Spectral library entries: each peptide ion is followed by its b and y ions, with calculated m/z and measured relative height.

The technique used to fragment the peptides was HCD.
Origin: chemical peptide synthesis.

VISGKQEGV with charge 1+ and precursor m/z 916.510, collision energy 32
  613.367 <999> = b6
  742.409 <959> = b7
  704.357 <779> = y7
  485.308 <460> = b5
  617.325 <350> = y6
  799.431 <350> = b8
  560.304 <270> = y5
  213.160 <190> = b2
  817.441 <190> = y8
  432.209 <170> = y4
  300.192 <150> = b3

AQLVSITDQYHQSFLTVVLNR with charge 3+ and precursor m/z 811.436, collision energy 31
  200.103 <999> = b2
  313.187 <490> = b3
  1011.026 <450> = y17(2+)
  1060.560 <250> = y18(2+)
  910.968 <210> = y15(2+)
  1048.615 <210> = y9
  1117.102 <200> = y19(2+)
  1176.674 <190> = y10
  1313.732 <180> = y11
  501.314 <150> = y4
  701.430 <130> = y6
  402.246 <120> = y3
  967.510 <100> = y16(2+)
  657.370 <90> = y11(2+)
  802.931 <80> = y13(2+)
  814.515 <80> = y7
  961.583 <80> = y8
  175.119 <70> = y1
  289.162 <60> = y2
  600.383 <60> = y5
  860.444 <60> = y14(2+)
  1476.796 <60> = y12
  412.255 <40> = b4
  738.902 <30> = y12(2+)
  1719.881 <20> = y14
  1820.929 <10> = y15

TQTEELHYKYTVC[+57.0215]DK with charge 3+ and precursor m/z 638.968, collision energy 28
  843.396 <999> = y13(2+)
  230.114 <260> = b2
  792.872 <150> = y12(2+)
  728.350 <80> = y11(2+)
  785.350 <70> = y6
  663.829 <60> = y10(2+)
  147.113 <50> = y1
  607.287 <50> = y9(2+)
  913.445 <50> = y7
  1076.508 <50> = y8
  422.170 <40> = y3
  622.286 <40> = y5
  262.140 <30> = y2
  1213.567 <30> = y9
  261.123 <20> = y4(2+)
  331.161 <20> = b3
  457.226 <20> = y7(2+)
  521.239 <20> = y4
  538.758 <20> = y8(2+)

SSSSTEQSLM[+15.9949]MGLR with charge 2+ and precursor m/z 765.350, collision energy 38
  823.416 <999> = y7
  175.119 <955> = y1
  476.265 <910> = y4
  175.071 <821> = b2
  345.224 <710> = y3
  951.475 <666> = y8
  623.300 <488> = y5
  736.384 <466> = y6
  1080.518 <311> = y9
  262.103 <178> = b3
  288.203 <178> = y2
  1181.565 <178> = y10

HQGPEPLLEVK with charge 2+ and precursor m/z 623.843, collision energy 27
  981.562 <999> = y9
  266.125 <659> = b2
  1001.505 <350> = b9
  246.181 <270> = y2
  698.445 <240> = y6
  555.314 <220> = y10(2+)
  147.113 <180> = y1
  1100.573 <160> = b10
  1109.620 <150> = y10
  924.540 <120> = y8
  759.378 <110> = b7
  872.462 <110> = b8
  501.256 <80> = b9(2+)
  549.242 <80> = b5
  375.224 <70> = y3
  323.146 <60> = b3
  436.735 <60> = b8(2+)
  488.308 <50> = y4
  462.774 <20> = y8(2+)
  550.790 <20> = b10(2+)